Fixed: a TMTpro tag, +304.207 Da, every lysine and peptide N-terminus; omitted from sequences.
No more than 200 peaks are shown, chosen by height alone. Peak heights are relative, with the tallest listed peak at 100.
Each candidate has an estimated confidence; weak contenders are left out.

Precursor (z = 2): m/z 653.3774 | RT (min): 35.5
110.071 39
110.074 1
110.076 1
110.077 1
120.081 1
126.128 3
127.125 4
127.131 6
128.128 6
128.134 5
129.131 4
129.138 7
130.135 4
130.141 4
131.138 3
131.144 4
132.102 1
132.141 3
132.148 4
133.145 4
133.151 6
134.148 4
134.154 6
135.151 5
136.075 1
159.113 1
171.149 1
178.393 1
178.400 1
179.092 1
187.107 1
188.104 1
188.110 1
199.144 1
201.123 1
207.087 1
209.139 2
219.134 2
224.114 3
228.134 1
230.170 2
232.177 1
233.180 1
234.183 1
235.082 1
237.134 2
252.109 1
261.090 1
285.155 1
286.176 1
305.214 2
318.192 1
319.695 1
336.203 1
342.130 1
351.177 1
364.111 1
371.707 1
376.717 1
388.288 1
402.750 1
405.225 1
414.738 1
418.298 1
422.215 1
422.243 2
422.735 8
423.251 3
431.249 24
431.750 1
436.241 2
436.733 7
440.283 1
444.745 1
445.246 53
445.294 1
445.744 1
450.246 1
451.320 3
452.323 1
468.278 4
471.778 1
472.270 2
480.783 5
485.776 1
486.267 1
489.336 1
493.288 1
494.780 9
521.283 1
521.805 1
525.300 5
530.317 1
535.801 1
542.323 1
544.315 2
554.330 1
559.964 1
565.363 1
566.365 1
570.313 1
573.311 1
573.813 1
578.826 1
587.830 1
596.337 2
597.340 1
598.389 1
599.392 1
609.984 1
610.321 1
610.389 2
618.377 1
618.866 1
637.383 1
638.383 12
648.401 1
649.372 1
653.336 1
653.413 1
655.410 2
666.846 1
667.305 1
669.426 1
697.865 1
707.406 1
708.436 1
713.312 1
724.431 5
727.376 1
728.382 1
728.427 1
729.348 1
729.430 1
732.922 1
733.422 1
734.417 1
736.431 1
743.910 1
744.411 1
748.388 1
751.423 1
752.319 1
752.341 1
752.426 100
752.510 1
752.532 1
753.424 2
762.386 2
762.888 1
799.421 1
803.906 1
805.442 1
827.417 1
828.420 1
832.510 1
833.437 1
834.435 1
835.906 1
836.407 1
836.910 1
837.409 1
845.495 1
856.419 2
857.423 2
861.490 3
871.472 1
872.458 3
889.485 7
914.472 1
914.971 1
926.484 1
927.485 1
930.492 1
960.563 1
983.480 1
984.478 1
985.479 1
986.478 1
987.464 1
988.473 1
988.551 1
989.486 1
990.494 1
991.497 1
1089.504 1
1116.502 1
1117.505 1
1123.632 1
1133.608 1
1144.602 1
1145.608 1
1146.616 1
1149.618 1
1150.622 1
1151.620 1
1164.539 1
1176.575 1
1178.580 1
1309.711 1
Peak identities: 219.134 = y2 +SL | 554.330 = y5 +HVV | 468.278 = b1 +Y | 525.300 = b2 +G | 638.383 = b3 +L | 752.426 = b4 +N | 889.485 = b5 +H | 445.246 = b5++ | 988.551 = b6 +V | 494.780 = b6++ | 544.315 = b7++ +V | 587.830 = b8++ +S | 201.123 = y2-H2O | 871.472 = b5-H2O | 872.458 = b5-NH3 | 436.241 = b5-H2O++ | 436.733 = b5-NH3++ | 485.776 = b6-H2O++ | 486.267 = b6-NH3++ | 535.801 = b7-NH3++ | 578.826 = b8-H2O++ | 440.283 = a1 | 610.389 = a3 | 724.431 = a4 | 861.490 = a5 | 960.563 = a6 | 159.113 = VS-CO internal | 171.149 = VV-CO internal | 187.107 = VS internal | 199.144 = VV internal | 209.139 = HV-CO internal | 224.114 = NH-CO internal | 228.134 = LN internal | 237.134 = HV internal | 252.109 = NH internal | 285.155 = GLN internal | 286.176 = VVS internal | 336.203 = HVV internal | 351.177 = NHV internal | 422.215 = GLNH internal | 450.246 = NHVV internal | 110.071 = immonium H | 136.075 = immonium Y | 305.214 = tag ion | 126.128 = tag reporter | 127.125 = tag reporter | 127.131 = tag reporter | 128.128 = tag reporter | 128.134 = tag reporter | 129.131 = tag reporter | 129.138 = tag reporter | 130.135 = tag reporter | 130.141 = tag reporter | 131.138 = tag reporter | 131.144 = tag reporter | 132.141 = tag reporter | 132.148 = tag reporter | 133.145 = tag reporter | 133.151 = tag reporter | 134.148 = tag reporter | 134.154 = tag reporter | 135.151 = tag reporter | 188.110 = VS internal isotope | 445.744 = b5++ isotope | 753.424 = b4 isotope
Putative peptide: YGLNHVVSL
Est. probability: 99%
PTMs: only the fixed ones
Elemental formula: C54[13C]7H97N13[15N]2O16
Calculated mass: 1304.7413 Da
Cleavages seen: 8 of 8
From protein: Large ribosomal subunit protein eL8B (RPL8B, P29453)
Location: 134-142
Precursor neutral mass: 1304.740 Da
Termini: one end was not made by the enzyme

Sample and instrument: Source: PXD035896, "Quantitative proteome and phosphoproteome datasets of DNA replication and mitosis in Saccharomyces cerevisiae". Species of origin: Saccharomyces cerevisiae. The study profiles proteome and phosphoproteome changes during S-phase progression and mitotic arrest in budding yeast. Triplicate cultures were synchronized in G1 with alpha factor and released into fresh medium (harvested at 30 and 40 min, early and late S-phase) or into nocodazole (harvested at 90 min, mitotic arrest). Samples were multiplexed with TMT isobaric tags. The digestion used trypsin. These are HCD spectra.